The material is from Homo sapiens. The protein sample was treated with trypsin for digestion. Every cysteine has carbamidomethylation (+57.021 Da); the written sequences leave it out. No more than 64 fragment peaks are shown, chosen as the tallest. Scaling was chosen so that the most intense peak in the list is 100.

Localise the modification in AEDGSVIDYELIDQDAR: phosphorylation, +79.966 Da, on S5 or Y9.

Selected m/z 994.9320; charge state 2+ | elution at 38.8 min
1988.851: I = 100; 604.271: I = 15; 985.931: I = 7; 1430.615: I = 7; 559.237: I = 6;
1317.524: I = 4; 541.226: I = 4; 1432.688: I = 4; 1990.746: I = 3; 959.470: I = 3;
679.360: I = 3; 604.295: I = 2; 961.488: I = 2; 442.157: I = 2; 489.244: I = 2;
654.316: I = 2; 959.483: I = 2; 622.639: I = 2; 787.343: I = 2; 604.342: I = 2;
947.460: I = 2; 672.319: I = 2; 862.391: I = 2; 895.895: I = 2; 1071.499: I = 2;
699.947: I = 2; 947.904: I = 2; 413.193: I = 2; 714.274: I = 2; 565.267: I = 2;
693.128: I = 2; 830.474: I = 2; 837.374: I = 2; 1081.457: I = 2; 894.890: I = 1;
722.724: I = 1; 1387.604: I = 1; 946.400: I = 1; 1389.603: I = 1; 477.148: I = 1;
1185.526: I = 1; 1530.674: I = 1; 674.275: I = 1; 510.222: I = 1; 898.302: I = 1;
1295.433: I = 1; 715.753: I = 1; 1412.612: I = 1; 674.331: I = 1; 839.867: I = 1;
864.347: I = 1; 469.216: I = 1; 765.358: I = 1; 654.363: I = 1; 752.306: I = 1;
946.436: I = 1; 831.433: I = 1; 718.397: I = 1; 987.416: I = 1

The peptide is AEDGSVIDY(+79.97)ELIDQDAR, with the modification on Y9. ion(s): b6 at 559.237, y10 at 1317.524 and y11 at 1430.615 | fits: Y9 | does not fit: S5.

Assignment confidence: near certain
Fragment assignments: 442.157 b5-H2O; 489.244 y4; 541.226 b6-H2O; 559.237 b6; 604.271 y5; 654.316 b7-H2O; 672.319 b7; 765.358 y12^2; 787.343 b8; 837.374 y14^2; 894.890 y15^2; 959.483 y8; 985.931 parent-H2O^2; 1317.524 y10; 1412.612 y11-H2O; 1430.615 y11; 1988.851 parent